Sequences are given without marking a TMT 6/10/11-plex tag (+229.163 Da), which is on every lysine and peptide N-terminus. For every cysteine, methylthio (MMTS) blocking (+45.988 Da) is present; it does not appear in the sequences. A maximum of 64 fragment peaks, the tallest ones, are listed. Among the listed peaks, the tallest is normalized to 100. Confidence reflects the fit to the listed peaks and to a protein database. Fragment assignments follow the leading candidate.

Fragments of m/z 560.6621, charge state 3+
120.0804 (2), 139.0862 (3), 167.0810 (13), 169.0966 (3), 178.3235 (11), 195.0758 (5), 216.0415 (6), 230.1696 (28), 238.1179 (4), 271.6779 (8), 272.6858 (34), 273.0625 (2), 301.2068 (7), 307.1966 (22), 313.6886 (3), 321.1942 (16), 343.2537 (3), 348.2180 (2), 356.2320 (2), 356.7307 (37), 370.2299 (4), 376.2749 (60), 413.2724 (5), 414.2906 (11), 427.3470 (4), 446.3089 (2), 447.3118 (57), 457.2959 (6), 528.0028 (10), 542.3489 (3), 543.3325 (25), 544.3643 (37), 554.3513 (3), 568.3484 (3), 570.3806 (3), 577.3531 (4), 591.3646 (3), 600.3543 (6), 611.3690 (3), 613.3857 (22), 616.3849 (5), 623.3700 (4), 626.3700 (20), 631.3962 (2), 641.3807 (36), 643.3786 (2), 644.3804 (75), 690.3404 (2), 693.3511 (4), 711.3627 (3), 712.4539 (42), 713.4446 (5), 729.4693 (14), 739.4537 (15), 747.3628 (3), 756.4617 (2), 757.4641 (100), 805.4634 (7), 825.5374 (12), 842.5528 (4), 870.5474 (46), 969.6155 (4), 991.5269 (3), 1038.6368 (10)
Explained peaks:
ion	m/z
y1	376.2749
y2	447.3118
y3	544.3643
y3++	272.6858
y4	711.3627
b1	301.2068
b2	414.2906
b3	543.3325
b4	644.3804
b5	757.4641
b6	870.5474
b7	969.6155
y4-H3PO4	613.3857
y4-H2O	693.3511
y4-H3PO4++	307.1966
y5-H3PO4	712.4539
y5-H3PO4++	356.7307
y6-H3PO4	825.5374
y6-H3PO4++	413.2724
b4-H2O	626.3700
b5-H2O	739.4537
b8-H3PO4	1038.6368
a4	616.3849
a5	729.4693
a6	842.5528
prec-H3PO4+++	528.0028
int. PA	169.0966
intact tag	230.1696
Candidate peptides:
  AIETLLVS[Phospho]PAK: 99%
Mods: phosphorylation on S8 | Monoisotopic mass: 1678.9676 Da | Matched intensity: 79% | Bonds covered: 10 of 10 | Protein match: Nascent polypeptide-associated complex subunit alpha, muscle-specific form (Naca, P70670) | Organism: Mus musculus

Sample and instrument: Sample: Mus musculus. The sample: strain: C57BL/6J; material: quadriceps muscle; extract: TiO2 phosphopeptide enrichment (acetyl-lysine flow-through); sex: female; mixed groups: young, aged, aged + Corylin, pooled reference. enzyme=trypsin. These spectra were measured on Orbitrap Fusion Lumos.